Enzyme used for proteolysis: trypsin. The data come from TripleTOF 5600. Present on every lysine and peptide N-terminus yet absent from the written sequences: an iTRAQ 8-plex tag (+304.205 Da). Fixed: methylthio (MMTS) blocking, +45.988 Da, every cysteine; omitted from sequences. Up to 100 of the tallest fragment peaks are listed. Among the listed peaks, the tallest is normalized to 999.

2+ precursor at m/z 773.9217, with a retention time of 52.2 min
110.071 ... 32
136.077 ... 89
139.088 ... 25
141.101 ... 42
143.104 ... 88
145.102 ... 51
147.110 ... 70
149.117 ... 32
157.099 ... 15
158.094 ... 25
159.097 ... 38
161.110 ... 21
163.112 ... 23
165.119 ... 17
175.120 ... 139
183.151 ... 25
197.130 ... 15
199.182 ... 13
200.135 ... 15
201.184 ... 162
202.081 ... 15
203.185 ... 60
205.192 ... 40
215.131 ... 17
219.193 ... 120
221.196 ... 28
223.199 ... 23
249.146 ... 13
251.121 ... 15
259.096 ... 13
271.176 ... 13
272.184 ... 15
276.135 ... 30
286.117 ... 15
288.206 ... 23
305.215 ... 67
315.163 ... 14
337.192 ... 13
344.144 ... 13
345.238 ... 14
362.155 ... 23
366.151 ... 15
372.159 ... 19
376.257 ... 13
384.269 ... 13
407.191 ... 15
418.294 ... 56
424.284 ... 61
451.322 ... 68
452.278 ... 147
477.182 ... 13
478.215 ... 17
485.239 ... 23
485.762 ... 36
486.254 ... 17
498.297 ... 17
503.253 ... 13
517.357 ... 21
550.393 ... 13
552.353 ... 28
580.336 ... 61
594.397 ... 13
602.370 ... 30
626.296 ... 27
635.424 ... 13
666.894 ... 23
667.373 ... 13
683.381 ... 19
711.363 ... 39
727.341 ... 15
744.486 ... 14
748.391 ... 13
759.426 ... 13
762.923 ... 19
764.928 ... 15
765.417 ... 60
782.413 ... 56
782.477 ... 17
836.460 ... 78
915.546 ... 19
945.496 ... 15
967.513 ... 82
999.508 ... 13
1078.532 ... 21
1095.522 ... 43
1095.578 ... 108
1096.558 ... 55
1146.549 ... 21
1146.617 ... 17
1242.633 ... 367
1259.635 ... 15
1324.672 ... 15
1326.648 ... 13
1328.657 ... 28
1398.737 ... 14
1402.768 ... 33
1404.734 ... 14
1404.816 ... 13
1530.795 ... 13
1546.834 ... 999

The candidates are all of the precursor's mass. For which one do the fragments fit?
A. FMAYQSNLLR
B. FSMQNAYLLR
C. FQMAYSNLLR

C. Matching the b and y ions to the spectrum gives 8 for A, 6 for B and 13 for C.

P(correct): 99%
Peak annotations: {"imm(Y)": 136.077, "y1-NH3": 158.094, "y1": 175.120, "y2-NH3": 271.176, "y2": 288.206, "int. SNL": 315.163, "a1": 424.284, "b1": 452.278, "y4-NH3": 498.297, "a2": 552.353, "b2": 580.336, "y5": 602.370, "a3": 683.381, "y6-NH3": 748.391, "precursor-H2O^2": 764.928, "y6": 765.417, "b4": 782.413, "y7": 836.460, "b5": 945.496, "y8": 967.513, "y9-NH3": 1078.532, "y9": 1095.578, "b7": 1146.549, "b8-NH3": 1242.633, "b8": 1259.635, "precursor": 1546.834}